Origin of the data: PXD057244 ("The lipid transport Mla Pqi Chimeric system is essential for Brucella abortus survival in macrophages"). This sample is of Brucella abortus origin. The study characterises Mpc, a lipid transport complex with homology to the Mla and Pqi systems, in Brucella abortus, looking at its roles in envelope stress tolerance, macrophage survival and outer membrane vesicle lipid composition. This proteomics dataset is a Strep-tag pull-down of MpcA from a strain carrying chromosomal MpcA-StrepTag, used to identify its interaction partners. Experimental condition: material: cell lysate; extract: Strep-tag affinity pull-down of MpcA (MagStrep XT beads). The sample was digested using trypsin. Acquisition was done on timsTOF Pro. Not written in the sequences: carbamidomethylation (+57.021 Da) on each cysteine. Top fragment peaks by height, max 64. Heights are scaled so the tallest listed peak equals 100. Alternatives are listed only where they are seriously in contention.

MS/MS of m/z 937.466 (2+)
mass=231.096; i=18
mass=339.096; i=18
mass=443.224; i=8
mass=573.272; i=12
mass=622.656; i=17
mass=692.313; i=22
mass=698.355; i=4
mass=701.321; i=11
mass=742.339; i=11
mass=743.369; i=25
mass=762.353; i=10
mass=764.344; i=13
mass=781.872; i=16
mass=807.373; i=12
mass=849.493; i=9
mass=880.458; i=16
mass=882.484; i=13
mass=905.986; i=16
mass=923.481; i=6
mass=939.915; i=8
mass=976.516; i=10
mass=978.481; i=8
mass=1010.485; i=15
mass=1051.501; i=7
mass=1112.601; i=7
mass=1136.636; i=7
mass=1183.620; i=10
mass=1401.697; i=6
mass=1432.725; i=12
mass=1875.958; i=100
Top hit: NKAEEINVTIAAM[Oxidation]PNDK - 0.90
Calculated monoisotopic mass: 1872.9251 Da; Bond coverage: 5 of 16; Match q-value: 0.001; Taxon: Brucella abortus; Observed mass: 1872.917 Da
Interpreted peaks:
b_4: 443.224
y_7: 762.353
y_16^2: 880.458
b_10: 1112.601
b_11: 1183.620
b_13: 1401.697